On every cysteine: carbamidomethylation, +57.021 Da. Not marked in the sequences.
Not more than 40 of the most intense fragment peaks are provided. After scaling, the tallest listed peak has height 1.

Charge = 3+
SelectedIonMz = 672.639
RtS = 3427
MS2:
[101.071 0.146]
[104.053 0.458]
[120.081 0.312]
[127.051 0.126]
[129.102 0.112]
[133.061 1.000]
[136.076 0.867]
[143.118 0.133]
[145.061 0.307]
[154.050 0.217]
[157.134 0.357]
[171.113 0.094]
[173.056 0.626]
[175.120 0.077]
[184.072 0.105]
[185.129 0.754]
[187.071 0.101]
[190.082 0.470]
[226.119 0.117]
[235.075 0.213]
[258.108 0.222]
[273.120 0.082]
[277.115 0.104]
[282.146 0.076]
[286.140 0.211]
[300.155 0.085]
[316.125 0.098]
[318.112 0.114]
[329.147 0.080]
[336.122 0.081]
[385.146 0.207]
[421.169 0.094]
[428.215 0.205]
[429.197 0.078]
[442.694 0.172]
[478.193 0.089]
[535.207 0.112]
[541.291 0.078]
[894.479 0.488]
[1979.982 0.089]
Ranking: {"IAVDAASSYMSSQGLGGSGSGN": "90%"}
Elemental formula: C81H130N24O34S | Calculated mass: 2014.8902 Da | Backbone bonds with an ion: 7 of 21 | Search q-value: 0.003 | Protein match: FMN-binding domain-containing protein (HMPREF9195_00465, A0AA87NTE0) | Residues: 171-192 | Precursor neutral mass: 2014.895 Da | Order taken from the database: I1-A2, V3-L15, S18-G19
Assigned peaks:
y1+	133.06
imm. Y	136.08
b2+	185.13
y2-NH3+	173.06
y2+	190.08
imm. M	104.05
a2+	157.13
int(GS)	145.06
int(DAA)	258.11
int(AVD)	286.14
imm. Q	101.07
int(AV-CO)	143.12
int(GS-H2O)	127.05
y7+	535.21
y3+	277.12
int(DA)	187.07
y4-H2O+	316.13
int(AV)	171.11
y5+	421.17
y6+	478.19
int(SQG)	273.12

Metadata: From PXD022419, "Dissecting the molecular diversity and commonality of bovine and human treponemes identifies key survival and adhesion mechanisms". Experimental condition: material: cell pellet. The digest was prepared with trypsin. These spectra were measured on Q Exactive.